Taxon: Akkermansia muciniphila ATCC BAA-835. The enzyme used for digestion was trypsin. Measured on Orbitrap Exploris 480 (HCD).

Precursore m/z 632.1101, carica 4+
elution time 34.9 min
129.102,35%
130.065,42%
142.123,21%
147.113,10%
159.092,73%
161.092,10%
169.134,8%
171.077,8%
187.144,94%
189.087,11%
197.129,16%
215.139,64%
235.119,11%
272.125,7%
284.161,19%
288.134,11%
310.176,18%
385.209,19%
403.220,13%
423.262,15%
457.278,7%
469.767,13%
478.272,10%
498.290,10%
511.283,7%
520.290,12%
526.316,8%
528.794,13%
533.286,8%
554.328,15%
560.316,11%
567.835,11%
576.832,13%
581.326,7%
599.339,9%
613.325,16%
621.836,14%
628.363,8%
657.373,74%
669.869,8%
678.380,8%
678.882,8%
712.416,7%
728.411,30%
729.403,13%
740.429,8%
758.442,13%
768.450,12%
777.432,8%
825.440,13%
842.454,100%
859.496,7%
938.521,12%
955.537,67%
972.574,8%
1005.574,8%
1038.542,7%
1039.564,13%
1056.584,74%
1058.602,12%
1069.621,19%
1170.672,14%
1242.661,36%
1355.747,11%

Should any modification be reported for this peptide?
Modifications to report: none.

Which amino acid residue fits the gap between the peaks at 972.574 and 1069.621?
Subtraction gives 97.047, which matches the residue mass of proline (P) (97.053).

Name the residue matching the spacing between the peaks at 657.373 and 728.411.
Difference 71.038, in line with alanine (A) (residue mass 71.037).

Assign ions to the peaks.
147.113: y1 +K
310.176: y2 +Y
423.262: y3 +L
560.316: y4 +H
657.373: y5 +P
728.411: y6 +A
842.454: y7 +N
955.537: y8 +L
478.272: y8(2+)
1056.584: y9 +T
528.794: y9(2+)
1242.661: y10 +W
621.836: y10(2+)
1355.747: y11 +L
678.380: y11(2+)
777.432: y13(2+) +PT
599.339: y15(3+) +KN
1005.574: y17(2+) +TL
215.139: b2 +IT
403.220: b4 +ST
972.574: b9
1069.621: b10 +P
1170.672: b11 +T
129.102: y1-18
1039.564: y9-17
613.325: y10-17(2+)
669.869: y11-17(2+)
197.129: b2-18
284.161: b3-18
385.209: b4-18
498.290: b5-18
526.316: b10-18(2+)
576.832: b11-18(2+)
187.144: a2
161.092: TS-28 internal
171.077: TS-18 internal
189.087: TS internal
235.119: PH internal
288.134: WT internal
457.278: TLKN internal
159.092: imm. W
678.882: y11(2+) isotope

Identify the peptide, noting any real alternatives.
1) ITSTLTLKNPTLWTLNAPHLYK (almost certain)

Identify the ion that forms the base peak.
m/z 842.454 is y7: the last 7 residues (NAPHLYK), charge 1+.

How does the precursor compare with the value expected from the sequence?
Error in ppm: +2.4 (calculated m/z 632.1086).

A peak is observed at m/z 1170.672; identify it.
Assignment for m/z 1170.672: b11, i.e. the first 11 residues (ITSTLTLKNPT), charge 1+.